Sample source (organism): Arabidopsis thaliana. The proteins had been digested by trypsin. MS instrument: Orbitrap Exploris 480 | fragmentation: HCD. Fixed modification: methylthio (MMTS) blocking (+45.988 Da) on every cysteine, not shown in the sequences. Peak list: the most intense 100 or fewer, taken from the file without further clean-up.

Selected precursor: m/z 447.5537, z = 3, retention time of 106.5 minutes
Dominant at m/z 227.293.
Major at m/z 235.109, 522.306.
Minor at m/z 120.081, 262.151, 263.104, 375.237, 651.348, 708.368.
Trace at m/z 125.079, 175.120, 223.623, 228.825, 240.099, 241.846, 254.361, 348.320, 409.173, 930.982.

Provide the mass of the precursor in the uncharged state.
1339.639 Da, found by subtracting 1.00728 from the m/z and multiplying the difference by 3.

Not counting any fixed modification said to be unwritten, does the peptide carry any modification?
Modifications to report: none.

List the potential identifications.
1) DFEQIGEFLSR | 99%

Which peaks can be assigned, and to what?
y4 522.306
a2 235.109
imm(F) 120.081
y3 375.237
y6 708.368
b2 263.104
y5 651.348
y2 262.151
y1 175.120

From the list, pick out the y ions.
y1, y2, y3, y4, y5 and y6.

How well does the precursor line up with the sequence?
m/z calculated: 447.5542. Resulting error: -1.2 ppm.

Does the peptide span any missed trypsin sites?
None present.

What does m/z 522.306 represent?
The peak at m/z 522.306 comes from y4, that is, the last 4 residues (FLSR), charge 1+.